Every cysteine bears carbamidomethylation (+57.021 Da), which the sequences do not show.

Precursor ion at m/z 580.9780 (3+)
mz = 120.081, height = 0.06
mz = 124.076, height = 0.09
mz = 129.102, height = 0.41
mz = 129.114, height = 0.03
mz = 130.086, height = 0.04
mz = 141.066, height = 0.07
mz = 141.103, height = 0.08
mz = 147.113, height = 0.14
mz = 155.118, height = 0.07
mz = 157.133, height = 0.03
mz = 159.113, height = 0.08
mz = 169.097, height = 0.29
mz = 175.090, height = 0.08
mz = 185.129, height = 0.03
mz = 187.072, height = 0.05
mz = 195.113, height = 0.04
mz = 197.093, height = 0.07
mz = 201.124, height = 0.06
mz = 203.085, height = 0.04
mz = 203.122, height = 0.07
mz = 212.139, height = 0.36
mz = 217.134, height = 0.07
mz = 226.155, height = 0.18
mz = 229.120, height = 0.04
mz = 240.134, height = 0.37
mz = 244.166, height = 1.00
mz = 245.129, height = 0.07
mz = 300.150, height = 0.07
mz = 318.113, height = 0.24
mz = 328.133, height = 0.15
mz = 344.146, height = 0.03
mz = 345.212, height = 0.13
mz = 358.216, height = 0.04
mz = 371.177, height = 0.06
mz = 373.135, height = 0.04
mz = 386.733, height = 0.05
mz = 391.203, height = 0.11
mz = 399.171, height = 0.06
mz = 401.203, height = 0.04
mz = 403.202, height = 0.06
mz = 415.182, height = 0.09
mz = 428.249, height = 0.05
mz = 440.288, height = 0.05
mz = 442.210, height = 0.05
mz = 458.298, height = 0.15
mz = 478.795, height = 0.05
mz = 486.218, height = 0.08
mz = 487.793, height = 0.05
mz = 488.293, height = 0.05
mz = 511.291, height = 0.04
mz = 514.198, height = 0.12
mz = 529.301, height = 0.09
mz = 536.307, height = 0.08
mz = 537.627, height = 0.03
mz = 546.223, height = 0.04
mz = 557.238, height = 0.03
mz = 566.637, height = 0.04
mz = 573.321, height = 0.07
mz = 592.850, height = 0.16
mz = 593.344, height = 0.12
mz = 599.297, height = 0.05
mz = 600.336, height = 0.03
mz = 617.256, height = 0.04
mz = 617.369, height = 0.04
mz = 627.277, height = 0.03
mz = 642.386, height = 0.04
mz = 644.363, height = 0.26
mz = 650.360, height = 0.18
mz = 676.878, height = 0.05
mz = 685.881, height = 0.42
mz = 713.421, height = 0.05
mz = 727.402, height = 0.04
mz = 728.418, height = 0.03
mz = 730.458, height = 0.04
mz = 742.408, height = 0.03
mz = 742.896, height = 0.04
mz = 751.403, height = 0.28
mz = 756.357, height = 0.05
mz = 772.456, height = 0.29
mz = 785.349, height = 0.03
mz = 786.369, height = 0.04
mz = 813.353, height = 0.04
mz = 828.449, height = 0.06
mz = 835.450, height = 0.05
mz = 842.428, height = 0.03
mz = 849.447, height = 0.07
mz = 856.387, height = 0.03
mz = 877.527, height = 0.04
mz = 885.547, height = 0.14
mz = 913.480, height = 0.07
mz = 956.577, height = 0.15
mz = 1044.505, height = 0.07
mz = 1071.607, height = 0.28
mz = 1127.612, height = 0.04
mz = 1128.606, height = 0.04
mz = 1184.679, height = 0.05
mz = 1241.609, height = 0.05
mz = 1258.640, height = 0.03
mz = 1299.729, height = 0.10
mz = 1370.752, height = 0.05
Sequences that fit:
1. AS[Dehydrated]VMADIDALKADITPK (confidence 0.90)
Calculated monoisotopic mass: 1739.9128 Da
Error: -0.3 ppm
Protein match: Apolipoprotein A-I (LOC127362115, A0A8P4GDQ8)
Organism: Dicentrarchus labrax
Neutral mass: 1739.912 Da
Order taken from the database: none
Identified fragments:
ion	m/z
y1	147.113
y2	244.166
y3	345.212
y4	458.298
y5	573.321
y6	644.363
y7	772.456
y7^2	386.733
y8	885.547
y9	956.577
y9^2	478.795
y10	1071.607
y10^2	536.307
y11	1184.679
y11^2	592.850
y12	1299.729
y12^2	650.360
y13	1370.752
y13^2	685.881
y14^2	751.403
y16^2	835.450
b2	141.066
b3	240.134
b4	371.177
b5	442.210
b6	557.238
b8	785.349
b9	856.387
y1-H2O	129.102
y1-NH3	130.086
y2-H2O	226.155
y4-H2O	440.288
y13-H2O^2	676.878
y14-NH3^2	742.896
a3	212.139
S[Dehydrated]V-CO internal	141.103
AL-CO internal	157.133
S[Dehydrated]V internal	169.097
MA-CO internal	175.090
AL internal	185.129
AD internal	187.072
DI-CO internal	201.124
MA internal	203.085
DI internal	229.120
MAD internal	318.113
DID internal	344.146
ADIT internal	401.203
ADID internal	415.182
DALK internal	428.249

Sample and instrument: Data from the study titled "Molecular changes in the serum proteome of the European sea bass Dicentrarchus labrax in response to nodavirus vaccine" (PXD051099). Taxon: Dicentrarchus labrax. Sample details: material: blood serum. Proteins were subjected to digestion with trypsin. Which instrument? Orbitrap Exploris 480.